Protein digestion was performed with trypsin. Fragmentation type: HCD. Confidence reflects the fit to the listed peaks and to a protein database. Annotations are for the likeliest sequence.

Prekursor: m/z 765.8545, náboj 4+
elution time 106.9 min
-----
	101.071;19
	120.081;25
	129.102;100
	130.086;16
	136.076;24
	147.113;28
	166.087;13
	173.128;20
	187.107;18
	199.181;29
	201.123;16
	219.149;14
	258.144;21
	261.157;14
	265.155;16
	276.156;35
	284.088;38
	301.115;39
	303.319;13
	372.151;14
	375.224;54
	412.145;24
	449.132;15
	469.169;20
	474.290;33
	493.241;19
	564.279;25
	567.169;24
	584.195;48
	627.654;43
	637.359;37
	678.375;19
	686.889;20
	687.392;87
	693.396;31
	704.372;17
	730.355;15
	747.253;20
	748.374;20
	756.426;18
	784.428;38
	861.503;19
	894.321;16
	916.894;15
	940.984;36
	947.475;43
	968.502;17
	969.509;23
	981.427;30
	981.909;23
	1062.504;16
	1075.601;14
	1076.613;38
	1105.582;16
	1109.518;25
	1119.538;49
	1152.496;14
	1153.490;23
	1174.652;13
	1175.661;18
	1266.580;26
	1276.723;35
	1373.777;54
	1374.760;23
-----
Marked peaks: 129.102 [y1-H2O]; 981.427 [y17++]; 147.113 [y1]; 564.279 [y5]; 258.144 [y2-NH3]; 493.241 [y4]; 101.071 [immonium Q]; 187.107 [b2]; 130.086 [y1-NH3]; 916.894 [y16++]; 730.355 [y13++]
What it could be: {"VSLDDLQQSIEEDEDHVQSTDIAAM[+15.9949]QK": "strong"}
Modified residues: oxidation on M25
Chemical formula: C125H202N34O53S
Theoretical neutral mass: 3059.3877 Da
Error: +0.4 ppm
Share of listed intensity explained: 18%
Backbone bonds with an ion: 7 of 26
Observed mass: 3059.389 Da